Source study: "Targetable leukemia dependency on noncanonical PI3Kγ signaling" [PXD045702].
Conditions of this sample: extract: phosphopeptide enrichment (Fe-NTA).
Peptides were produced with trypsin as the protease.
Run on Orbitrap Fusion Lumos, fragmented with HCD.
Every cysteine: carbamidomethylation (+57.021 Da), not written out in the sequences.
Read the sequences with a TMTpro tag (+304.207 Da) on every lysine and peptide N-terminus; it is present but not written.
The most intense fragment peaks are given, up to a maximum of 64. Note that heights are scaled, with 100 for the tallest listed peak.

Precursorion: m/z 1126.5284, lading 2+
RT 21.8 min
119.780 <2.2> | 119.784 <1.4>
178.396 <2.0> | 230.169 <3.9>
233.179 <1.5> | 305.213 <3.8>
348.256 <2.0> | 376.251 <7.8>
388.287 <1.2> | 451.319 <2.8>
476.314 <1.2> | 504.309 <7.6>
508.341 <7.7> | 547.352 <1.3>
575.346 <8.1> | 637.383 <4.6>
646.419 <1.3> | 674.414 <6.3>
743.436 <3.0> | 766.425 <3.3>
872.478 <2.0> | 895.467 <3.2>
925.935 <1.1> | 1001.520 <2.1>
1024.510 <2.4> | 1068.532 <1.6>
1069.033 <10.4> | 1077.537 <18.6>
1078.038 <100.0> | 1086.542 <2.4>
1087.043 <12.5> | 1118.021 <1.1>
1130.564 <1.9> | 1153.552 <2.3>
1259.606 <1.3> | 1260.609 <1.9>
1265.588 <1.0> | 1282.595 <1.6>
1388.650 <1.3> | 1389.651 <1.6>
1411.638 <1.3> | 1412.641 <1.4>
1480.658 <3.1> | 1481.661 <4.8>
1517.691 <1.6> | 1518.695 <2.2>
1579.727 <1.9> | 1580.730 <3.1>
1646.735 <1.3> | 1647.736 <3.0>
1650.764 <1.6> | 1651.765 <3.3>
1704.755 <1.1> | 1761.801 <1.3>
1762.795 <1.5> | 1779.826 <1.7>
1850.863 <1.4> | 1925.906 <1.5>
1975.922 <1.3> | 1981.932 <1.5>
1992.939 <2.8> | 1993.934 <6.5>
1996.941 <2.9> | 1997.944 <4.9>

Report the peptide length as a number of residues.
14 amino acid residues.

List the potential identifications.
AQAVS[+79.9663]EEEEEEEGK [99%]

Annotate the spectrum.
451.319 (y1); 508.341 (y2); 637.383 (y3); 766.425 (y4); 895.467 (y5); 1024.510 (y6); 1153.552 (y7); 1282.595 (y8); 1411.638 (y9); 376.251 (b1); 504.309 (b2); 575.346 (b3); 674.414 (b4); 1480.658 (y10-H3PO4); 1579.727 (y11-H3PO4); 1650.764 (y12-H3PO4); 743.436 (b5-H3PO4); 872.478 (b6-H3PO4); 1001.520 (b7-H3PO4); 1130.564 (b8-H3PO4); 1259.606 (b9-H3PO4); 1388.650 (b10-H3PO4); 1517.691 (b11-H3PO4); 1646.735 (b12-H3PO4); 348.256 (a1); 476.314 (a2); 547.352 (a3); 646.419 (a4); 1077.537 (prec-H3PO4++); 1118.021 (prec-NH3++); 305.213 (intact tag); 1260.609 (b9-H3PO4 isotope); 1389.651 (b10-H3PO4 isotope); 1412.641 (y9 isotope); 1481.661 (y10-H3PO4 isotope); 1518.695 (b11-H3PO4 isotope); 1580.730 (y11-H3PO4 isotope)

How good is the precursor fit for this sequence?
With a calculated m/z of 1126.5268, the error comes to +1.4 ppm.

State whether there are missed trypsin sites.
No.